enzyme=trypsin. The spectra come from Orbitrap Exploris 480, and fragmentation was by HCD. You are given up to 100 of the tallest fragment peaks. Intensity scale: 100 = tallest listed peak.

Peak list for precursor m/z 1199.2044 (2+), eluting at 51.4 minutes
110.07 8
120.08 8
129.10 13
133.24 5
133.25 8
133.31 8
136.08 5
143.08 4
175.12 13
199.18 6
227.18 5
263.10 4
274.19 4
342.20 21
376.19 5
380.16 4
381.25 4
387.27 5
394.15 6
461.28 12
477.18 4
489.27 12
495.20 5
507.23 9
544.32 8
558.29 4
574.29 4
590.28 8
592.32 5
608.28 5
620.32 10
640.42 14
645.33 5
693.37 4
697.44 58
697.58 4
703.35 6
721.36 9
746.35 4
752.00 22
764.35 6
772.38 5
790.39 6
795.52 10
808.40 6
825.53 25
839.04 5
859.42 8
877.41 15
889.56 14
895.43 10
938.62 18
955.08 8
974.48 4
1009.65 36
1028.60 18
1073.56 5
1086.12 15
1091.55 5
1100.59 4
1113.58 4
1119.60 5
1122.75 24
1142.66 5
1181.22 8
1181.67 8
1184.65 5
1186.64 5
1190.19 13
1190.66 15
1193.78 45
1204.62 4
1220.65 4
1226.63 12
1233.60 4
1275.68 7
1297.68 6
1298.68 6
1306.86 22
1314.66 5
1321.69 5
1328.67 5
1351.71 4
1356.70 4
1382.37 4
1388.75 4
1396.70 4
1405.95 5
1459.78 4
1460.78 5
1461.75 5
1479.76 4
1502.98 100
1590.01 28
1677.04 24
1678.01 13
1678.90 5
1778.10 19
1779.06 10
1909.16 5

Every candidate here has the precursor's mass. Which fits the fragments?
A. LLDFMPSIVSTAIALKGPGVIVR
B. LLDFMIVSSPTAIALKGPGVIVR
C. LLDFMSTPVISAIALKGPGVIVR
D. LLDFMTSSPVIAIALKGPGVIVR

D fits best.

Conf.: 99%
Marked peaks: 120.08: imm. F, 175.12: y1, 199.18: a2, 227.18: b2, 263.10: int DF, 274.19: y2, 342.20: b3, 376.19: int LDF, 380.16: int FMT, 381.25: int PVIA, 387.27: y3, 394.15: int DFM, 461.28: a4, 489.27: b4, 495.20: int DFMT, 507.23: int LDFM, 592.32: a5, 620.32: b5, 640.42: y6, 693.37: a6, 697.44: y7, 703.35: b6-H2O, 721.36: b6, 752.00: y15^2, 790.39: b7-H2O, 795.52: y16^2, 808.40: b7, 825.53: y8, 839.04: y17^2, 877.41: b8-H2O, 889.56: y18^2, 895.43: b8, 938.62: y9, 955.08: y19^2, 974.48: b9-H2O, 1009.65: y10, 1028.60: y20^2, 1086.12: y21^2, 1091.55: b10, 1122.75: y11, 1142.66: y22^2, 1190.19: parent-H2O^2, 1193.78: y12, 1204.62: b11, 1275.68: b12, 1306.86: y13, 1388.75: b13, 1405.95: y14, 1459.78: b14, 1460.78: b14 13C, 1502.98: y15, 1590.01: y16, 1677.04: y17, 1778.10: y18, 1909.16: y19